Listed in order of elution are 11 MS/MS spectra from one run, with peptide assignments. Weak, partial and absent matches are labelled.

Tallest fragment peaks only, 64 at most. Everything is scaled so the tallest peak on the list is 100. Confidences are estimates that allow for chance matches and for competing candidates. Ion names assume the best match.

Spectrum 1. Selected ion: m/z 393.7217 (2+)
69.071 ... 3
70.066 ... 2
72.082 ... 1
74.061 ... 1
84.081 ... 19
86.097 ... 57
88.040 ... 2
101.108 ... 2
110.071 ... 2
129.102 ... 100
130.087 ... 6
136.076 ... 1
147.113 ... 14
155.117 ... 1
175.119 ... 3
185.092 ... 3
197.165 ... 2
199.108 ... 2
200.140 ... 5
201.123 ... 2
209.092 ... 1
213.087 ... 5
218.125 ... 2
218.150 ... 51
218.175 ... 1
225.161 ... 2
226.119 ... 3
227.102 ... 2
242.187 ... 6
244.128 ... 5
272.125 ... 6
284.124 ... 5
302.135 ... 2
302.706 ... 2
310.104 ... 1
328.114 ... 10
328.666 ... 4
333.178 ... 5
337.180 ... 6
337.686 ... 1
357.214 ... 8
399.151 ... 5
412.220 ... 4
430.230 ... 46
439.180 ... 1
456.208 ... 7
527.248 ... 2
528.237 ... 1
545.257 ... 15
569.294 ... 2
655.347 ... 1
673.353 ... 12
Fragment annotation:
y1 +K 147.113
y2 +A 218.150
y3 +D 333.178
y4 +P 430.230
y5 +D 545.257
y6 +K 673.353
y6^2+ 337.180
b2 +IK 242.187
b3 +D 357.214
b5 +PD 569.294
y1-H2O 129.102
y1-NH3 130.087
y2-H2O 200.140
y2-NH3 201.123
y4-H2O 412.220
y5-H2O 527.248
y6-H2O 655.347
y6-NH3^2+ 328.666
b2-NH3 225.161
DP-CO internal 185.092
DP internal 213.087
KD internal 244.128
PDA internal 284.124
DPD internal 328.114
DPDA internal 399.151
KDPD internal 456.208
Imm-P 70.066
Imm-K-NH3 84.081
Imm-L/I 86.097
Imm-D 88.040
Imm-K 101.108
Likeliest peptide: IKDPDAK
Probability correct: 95%
PTMs: none; Elemental formula: C34H59N9O12; Mass error: +0.7 ppm; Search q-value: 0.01

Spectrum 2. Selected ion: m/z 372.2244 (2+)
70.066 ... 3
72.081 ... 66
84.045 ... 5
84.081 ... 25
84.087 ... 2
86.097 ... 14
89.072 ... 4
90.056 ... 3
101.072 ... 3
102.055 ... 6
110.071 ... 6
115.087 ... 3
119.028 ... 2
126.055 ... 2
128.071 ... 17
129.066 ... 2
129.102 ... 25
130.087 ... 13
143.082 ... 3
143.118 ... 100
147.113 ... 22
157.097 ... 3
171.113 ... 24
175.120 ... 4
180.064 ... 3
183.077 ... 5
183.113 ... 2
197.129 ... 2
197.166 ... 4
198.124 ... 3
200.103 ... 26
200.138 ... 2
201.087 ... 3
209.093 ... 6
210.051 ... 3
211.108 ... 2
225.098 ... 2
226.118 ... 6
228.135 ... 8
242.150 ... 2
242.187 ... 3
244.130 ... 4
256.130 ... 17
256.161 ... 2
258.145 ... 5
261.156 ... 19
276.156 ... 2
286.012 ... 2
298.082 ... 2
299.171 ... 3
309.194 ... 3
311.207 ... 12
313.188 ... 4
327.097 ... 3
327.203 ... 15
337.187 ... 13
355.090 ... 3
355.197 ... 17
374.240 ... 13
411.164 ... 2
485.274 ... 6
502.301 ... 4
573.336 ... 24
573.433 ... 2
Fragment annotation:
y1 +K 147.113
y2 +N 261.156
y3 +L 374.240
y4 +Q 502.301
y5 +A 573.336
b2 +AV 171.113
b3 +A 242.150
y1-H2O 129.102
y1-NH3 130.087
y2-NH3 244.130
y4-NH3 485.274
a2 143.118
AQ internal 200.103
LN-CO internal 200.138
LN internal 228.135
VAQ internal 299.171
AQL internal 313.188
Imm-V 72.081
Imm-Q-NH3 84.045
Imm-K-NH3 84.081
Imm-L/I 86.097
Imm-Q 101.072
Likeliest peptide: AVAQLNK
Probability correct: 80%

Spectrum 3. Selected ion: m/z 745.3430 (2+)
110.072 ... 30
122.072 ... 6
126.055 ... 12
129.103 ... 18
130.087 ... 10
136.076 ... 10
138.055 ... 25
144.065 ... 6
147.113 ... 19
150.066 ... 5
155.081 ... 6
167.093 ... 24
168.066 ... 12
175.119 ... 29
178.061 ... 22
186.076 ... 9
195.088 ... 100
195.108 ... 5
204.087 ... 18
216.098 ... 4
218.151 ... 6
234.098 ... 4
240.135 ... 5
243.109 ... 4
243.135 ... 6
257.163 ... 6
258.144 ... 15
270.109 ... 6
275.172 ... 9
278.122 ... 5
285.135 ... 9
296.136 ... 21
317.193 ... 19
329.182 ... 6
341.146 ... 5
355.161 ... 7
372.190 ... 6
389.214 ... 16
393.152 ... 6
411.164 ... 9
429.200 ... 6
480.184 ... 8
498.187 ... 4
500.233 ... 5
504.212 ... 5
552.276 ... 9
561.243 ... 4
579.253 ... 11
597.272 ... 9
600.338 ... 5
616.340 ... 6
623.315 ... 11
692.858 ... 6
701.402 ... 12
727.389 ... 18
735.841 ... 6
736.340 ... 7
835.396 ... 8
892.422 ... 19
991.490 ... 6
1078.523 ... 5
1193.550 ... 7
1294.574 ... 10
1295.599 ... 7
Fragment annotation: nothing assigned
Likeliest peptide: unknown

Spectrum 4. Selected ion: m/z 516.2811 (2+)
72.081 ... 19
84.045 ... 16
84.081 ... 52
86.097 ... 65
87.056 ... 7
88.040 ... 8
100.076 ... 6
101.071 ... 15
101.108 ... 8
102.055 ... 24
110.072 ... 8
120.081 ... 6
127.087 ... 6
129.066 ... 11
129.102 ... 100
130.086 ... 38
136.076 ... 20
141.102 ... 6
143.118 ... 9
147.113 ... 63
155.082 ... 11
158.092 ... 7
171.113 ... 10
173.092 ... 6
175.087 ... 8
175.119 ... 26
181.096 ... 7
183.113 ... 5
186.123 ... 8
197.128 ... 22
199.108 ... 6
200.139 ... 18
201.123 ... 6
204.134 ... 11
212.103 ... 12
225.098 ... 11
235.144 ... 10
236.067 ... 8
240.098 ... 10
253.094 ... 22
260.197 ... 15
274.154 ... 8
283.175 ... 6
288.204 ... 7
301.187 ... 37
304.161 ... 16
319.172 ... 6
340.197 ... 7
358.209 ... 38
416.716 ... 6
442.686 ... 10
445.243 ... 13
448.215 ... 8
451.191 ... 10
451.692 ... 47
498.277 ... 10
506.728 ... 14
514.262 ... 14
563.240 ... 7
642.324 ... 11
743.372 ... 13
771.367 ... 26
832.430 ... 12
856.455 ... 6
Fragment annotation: nothing assigned
Likeliest peptide: none found

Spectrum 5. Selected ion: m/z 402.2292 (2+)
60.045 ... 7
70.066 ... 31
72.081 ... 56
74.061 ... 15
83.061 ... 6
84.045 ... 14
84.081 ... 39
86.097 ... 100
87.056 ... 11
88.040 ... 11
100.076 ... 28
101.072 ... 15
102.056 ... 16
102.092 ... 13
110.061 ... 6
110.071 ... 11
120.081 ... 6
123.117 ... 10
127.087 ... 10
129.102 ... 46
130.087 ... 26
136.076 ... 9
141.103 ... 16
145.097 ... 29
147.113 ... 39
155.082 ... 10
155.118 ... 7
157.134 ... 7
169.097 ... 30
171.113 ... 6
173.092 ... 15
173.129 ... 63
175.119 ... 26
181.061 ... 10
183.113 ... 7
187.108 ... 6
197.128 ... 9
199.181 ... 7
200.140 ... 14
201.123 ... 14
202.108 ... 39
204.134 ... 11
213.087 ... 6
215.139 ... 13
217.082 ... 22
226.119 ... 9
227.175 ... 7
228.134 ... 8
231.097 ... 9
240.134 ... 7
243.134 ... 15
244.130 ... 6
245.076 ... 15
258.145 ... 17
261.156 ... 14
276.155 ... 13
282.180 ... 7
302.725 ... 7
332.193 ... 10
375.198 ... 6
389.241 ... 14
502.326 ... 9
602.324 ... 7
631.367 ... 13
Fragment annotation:
y1 +K 147.113
y2 +E 276.155
y3 +L 389.241
y4 +L 502.326
y5 +E 631.367
b2 +AT 173.092
y1-H2O 129.102
y1-NH3 130.087
y2-H2O 258.145
b2-H2O 155.082
a2 145.097
Imm-T 74.061
Imm-E-H2O 84.045
Imm-K-NH3 84.081
Imm-L/I 86.097
Imm-E 102.056
Likeliest peptide: ATELLEK
Probability correct: 90%
PTMs: none; Elemental formula: C35H62N8O13; Mass error: +0.3 ppm; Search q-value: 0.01

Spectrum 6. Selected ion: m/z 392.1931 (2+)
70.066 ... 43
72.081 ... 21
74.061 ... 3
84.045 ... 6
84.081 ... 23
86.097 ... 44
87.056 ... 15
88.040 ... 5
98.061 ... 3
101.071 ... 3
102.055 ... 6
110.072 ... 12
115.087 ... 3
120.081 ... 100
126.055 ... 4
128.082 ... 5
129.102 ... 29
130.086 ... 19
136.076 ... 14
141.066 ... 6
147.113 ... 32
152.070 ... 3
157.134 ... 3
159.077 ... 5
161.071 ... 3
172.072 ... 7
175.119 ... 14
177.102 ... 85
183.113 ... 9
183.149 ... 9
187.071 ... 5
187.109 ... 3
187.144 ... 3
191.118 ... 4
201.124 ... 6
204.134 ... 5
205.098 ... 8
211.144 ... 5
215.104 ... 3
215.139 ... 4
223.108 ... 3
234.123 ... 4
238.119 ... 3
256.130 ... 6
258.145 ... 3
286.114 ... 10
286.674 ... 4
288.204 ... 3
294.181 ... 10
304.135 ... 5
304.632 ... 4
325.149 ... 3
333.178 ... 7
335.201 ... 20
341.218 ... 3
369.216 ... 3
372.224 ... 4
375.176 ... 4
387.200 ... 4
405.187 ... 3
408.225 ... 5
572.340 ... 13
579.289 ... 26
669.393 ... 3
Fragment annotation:
y1 +K 147.113
y2 +F 294.181
y3 +N 408.225
y5 +GN 579.289
b2 +GF 205.098
y1-H2O 129.102
y1-NH3 130.086
a2 177.102
a3 234.123
GNN internal 286.114
Imm-K-NH3 84.081
Imm-N 87.056
Imm-F 120.081
Likeliest peptide: GFGNNFK
Probability correct: 50%

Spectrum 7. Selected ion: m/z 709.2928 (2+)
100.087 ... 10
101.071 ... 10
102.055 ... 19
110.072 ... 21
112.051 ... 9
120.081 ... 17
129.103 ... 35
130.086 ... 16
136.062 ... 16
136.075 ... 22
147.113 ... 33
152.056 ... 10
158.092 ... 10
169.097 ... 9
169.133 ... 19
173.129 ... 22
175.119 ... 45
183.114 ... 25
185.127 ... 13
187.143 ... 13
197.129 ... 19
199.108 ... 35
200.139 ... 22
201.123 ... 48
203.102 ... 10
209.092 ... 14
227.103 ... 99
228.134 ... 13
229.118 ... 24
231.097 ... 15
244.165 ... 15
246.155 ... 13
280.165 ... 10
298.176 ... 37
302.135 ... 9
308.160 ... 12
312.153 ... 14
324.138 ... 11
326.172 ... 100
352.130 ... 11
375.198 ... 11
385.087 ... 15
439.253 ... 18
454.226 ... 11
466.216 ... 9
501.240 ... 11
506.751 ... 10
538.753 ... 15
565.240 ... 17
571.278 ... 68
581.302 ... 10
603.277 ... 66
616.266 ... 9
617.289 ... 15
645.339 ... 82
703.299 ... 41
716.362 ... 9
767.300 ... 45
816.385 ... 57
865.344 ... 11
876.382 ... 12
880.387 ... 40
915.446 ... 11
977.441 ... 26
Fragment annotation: nothing assigned
Likeliest peptide: no confident match

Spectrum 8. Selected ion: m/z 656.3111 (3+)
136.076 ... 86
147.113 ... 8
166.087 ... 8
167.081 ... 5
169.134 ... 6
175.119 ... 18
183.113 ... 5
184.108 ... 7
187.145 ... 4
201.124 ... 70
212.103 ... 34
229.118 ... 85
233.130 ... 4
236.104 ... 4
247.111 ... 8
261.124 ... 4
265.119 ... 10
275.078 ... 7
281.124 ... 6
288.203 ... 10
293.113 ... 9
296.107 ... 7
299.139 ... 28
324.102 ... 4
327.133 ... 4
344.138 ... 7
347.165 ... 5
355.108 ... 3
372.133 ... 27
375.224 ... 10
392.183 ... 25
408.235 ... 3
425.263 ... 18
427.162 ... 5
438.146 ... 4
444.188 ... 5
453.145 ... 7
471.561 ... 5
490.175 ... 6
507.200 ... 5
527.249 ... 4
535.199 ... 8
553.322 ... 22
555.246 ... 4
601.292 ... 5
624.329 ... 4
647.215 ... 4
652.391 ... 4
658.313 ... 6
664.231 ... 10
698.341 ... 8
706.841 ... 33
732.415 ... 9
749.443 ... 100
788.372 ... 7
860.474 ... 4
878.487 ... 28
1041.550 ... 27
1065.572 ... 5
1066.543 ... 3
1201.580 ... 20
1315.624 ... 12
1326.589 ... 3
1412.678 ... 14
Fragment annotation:
y1 +R 175.119
y11 1315.624
y11^2+ 658.313
y12 +P 1412.678
y12^2+ 706.841
b2 +DL 229.118
b5 +DPN 555.246
b12 1326.589
y12-NH3^2+ 698.341
a2 201.124
a5 527.249
DLY internal 392.183
Imm-Y 136.076
Likeliest peptide: DLDPNPGDLYPESLEHR
Probability correct: 30%

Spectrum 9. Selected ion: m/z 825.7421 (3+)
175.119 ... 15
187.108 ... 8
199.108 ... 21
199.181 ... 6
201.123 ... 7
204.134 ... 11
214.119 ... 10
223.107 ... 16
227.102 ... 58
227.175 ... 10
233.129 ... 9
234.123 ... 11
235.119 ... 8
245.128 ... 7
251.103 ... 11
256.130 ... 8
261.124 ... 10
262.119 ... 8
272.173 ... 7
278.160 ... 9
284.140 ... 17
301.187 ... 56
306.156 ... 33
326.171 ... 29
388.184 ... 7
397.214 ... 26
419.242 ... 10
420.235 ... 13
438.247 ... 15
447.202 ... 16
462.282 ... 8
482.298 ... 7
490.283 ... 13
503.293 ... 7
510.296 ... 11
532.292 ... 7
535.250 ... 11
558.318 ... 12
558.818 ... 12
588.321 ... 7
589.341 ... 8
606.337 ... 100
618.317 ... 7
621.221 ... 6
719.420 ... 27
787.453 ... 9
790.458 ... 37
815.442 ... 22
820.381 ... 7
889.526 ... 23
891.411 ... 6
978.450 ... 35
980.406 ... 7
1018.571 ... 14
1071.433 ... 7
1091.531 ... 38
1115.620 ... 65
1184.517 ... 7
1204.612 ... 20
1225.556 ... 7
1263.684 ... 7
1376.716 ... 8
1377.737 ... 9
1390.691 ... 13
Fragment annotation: nothing assigned
Likeliest peptide: no confident match

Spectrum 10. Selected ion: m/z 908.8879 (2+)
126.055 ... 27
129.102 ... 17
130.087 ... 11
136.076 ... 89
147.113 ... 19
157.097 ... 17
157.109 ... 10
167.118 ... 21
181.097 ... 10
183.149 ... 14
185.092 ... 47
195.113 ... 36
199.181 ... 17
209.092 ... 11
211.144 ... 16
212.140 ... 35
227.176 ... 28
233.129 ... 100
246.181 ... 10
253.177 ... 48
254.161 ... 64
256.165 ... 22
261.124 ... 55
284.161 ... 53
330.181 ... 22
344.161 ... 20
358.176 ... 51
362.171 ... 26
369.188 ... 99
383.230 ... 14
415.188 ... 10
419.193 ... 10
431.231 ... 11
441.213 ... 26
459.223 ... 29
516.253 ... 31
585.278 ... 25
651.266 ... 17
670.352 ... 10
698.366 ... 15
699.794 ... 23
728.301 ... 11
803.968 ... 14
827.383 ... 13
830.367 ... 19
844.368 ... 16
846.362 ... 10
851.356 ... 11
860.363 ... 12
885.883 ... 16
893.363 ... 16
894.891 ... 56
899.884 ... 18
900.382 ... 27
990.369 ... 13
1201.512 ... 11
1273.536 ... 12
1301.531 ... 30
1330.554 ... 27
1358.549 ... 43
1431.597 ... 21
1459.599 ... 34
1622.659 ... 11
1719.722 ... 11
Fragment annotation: nothing assigned
Likeliest peptide: not identified

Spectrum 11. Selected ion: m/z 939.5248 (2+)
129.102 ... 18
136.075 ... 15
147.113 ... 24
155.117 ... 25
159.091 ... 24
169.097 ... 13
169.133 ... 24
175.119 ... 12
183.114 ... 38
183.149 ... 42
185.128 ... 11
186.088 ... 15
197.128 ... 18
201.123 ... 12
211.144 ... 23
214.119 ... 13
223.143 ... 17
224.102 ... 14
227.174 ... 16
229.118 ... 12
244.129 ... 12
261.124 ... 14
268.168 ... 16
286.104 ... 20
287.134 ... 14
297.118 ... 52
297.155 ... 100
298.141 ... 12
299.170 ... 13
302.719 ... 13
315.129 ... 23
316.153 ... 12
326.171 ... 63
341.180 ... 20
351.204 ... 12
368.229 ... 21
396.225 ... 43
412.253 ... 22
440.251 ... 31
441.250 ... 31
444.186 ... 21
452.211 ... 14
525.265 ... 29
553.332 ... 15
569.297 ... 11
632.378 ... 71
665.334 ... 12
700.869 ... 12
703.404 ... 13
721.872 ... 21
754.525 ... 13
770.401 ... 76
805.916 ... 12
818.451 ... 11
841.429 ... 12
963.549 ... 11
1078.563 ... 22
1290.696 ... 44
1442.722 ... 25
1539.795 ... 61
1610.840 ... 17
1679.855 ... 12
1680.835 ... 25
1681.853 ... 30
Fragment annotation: nothing assigned
Likeliest peptide: no peptide assigned

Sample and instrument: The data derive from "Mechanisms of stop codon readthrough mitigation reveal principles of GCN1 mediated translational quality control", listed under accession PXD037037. Species in the dataset: Caenorhabditis elegans and Homo sapiens. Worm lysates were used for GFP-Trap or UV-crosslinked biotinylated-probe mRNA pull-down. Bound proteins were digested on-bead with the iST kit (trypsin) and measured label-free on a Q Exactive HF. Proteolysis was carried out with trypsin. Measured on Q Exactive HF (HCD).